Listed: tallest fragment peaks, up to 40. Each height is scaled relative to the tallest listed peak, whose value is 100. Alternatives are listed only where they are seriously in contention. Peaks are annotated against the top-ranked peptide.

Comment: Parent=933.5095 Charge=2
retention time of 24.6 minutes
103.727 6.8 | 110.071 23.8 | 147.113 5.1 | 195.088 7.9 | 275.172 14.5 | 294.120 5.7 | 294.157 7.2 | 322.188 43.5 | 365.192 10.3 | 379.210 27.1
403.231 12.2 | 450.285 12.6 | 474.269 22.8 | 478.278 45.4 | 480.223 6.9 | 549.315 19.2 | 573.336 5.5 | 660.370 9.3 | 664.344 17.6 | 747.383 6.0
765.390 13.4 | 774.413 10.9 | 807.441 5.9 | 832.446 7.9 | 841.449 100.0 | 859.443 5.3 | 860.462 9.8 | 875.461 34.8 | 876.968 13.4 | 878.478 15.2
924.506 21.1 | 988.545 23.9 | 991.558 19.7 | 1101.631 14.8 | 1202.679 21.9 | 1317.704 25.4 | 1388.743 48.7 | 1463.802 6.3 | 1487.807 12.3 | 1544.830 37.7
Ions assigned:
- 841.45: y17^2
- 1388.74: y14
- 478.28: b5
- 322.19: b3
- 1544.83: y16
- 875.46: y9
- 379.21: b4
- 1317.70: y13
- 988.55: y10
- 110.07: H immonium
- 474.27: y5
- 1202.68: y12
- 924.51: precursor-H2O^2
- 991.56: b10
- 549.32: b6
- 664.34: b7
- 878.48: b9
- 1101.63: y11
- 275.17: y3
- 876.97: y18^2
- 765.39: b8
- 450.29: a5
- 1487.81: y15
- 403.23: y4
- 774.41: y8
- 365.19: internal-AHGV
- 860.46: b18^2
- 660.37: y7
- 195.09: internal-HG
- 832.45: y17-H2O^2
- 294.16: internal-HGV
- 747.38: b8-H2O
- 573.34: y6
- 147.11: y1
Peptide matches:
* IAHGVADTLITNSVAQGAK | firm, 99%
Modified residues: none
Formula: C80H136N24O27
Matched intensity: 95%
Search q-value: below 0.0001
From protein: Flavoprotein related protein (MMP1167, Q6LY26)
Position in protein: 98-116
Species: Methanococcus maripaludis
Residues the ladder does not order: G17-A18

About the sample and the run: Organisms in this study: Nitratidesulfovibrio vulgaris str. Hildenborough and Methanococcus maripaludis S2. The sample: treatment: monoculture; material: whole cells; medium: CCMA medium, anaerobic, 37 °C; time: stationary phase. Digested with trypsin. Run on Orbitrap Exploris 480, fragmented with HCD.